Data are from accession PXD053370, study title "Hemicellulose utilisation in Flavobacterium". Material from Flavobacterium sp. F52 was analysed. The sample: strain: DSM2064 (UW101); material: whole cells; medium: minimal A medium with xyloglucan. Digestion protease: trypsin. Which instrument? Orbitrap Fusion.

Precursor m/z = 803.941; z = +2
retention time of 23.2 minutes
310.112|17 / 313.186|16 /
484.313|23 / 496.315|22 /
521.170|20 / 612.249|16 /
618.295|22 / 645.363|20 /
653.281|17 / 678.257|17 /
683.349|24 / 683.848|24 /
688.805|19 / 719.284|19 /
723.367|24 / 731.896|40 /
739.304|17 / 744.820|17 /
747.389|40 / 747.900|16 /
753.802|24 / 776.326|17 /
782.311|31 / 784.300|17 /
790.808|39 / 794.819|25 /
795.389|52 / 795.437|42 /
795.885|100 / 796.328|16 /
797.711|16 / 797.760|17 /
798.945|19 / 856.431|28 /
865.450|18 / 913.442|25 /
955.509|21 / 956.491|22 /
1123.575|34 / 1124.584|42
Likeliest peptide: IKIEPITGHDLDQK - 90%
PTMs: none
Chemical formula: C71H119N19O23
Calculated mass: 1605.8726 Da
Cleavages seen: 4 of 13
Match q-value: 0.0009
Measured neutral mass: 1605.867 Da
Fragment assignments: y10 13C (1124.584), precursor-NH3^2 (795.437), y13^2 (747.389), y10 (1123.575), y8 (913.442), y12^2 13C (683.848), y12^2 (683.349), b4 (484.313), y11-NH3^2 (618.295), int(GHD) (310.112)